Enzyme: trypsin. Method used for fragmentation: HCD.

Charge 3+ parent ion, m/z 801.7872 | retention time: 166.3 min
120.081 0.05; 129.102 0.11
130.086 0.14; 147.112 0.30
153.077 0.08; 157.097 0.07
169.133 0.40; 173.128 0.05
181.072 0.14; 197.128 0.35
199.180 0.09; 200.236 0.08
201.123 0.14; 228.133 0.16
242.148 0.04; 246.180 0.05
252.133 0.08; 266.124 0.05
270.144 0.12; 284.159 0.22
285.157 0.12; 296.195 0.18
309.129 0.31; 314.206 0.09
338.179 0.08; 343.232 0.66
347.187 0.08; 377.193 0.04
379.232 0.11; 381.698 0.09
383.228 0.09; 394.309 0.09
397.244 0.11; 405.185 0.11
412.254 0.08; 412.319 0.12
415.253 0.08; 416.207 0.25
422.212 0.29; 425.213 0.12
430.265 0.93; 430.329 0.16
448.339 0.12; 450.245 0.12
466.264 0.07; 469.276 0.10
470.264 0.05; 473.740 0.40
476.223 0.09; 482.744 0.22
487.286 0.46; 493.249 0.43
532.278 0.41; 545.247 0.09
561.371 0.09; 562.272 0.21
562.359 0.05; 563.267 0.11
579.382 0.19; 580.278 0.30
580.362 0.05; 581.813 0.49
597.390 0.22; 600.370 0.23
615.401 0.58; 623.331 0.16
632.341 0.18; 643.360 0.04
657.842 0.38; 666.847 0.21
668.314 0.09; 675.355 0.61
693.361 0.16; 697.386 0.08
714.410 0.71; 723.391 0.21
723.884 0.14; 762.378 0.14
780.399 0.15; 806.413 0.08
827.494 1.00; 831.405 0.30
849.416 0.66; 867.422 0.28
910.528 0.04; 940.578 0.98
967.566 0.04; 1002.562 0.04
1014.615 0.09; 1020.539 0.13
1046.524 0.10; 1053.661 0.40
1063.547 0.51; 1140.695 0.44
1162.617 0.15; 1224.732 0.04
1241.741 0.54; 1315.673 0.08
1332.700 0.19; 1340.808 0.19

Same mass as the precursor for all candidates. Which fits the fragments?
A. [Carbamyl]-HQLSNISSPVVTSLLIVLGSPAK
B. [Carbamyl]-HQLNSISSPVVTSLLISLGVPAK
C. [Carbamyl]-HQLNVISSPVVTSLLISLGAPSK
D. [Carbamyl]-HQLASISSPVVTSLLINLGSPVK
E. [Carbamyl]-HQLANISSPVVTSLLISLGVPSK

D fits best.

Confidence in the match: 99%
Matched peaks:
- 147.112: y1
- 246.180: y2
- 343.232: y3
- 430.265: y4
- 487.286: y5
- 600.370: y6
- 714.410: y7
- 827.494: y8
- 940.578: y9
- 1053.661: y10
- 1140.695: y11
- 1241.741: y12
- 1340.808: y13
- 181.072: b1
- 309.129: b2
- 422.212: b3
- 493.249: b4
- 580.278: b5
- 693.361: b6
- 347.187: b6++
- 780.399: b7
- 867.422: b8
- 482.744: b9++
- 1063.547: b10
- 532.278: b10++
- 1162.617: b11
- 581.813: b11++
- 632.341: b12++
- 129.102: y1-H2O
- 130.086: y1-NH3
- 412.254: y4-H2O
- 469.276: y5-H2O
- 470.264: y5-NH3
- 697.386: y7-NH3
- 405.185: b3-NH3
- 476.223: b4-NH3
- 562.272: b5-H2O
- 675.355: b6-H2O
- 338.179: b6-H2O++
- 762.378: b7-H2O
- 381.698: b7-H2O++
- 849.416: b8-H2O
- 425.213: b8-H2O++
- 473.740: b9-H2O++
- 1046.524: b10-NH3
- 623.331: b12-H2O++
- 666.847: b13-H2O++
- 723.391: b14-H2O++
- 723.884: b14-NH3++
- 153.077: a1
- 169.133: int(PV-CO)
- 173.128: int(SI-CO)
- 197.128: int(PV)
- 201.123: int(SI)
- 228.133: int(IN)
- 242.148: int(QL)
- 284.159: int(SPV)
- 285.157: int(NLG)
- 296.195: int(PVV)
- 314.206: int(SLL)
- 383.228: int(SPVV)
- 397.244: int(PVVT)
- 415.253: int(TSLL)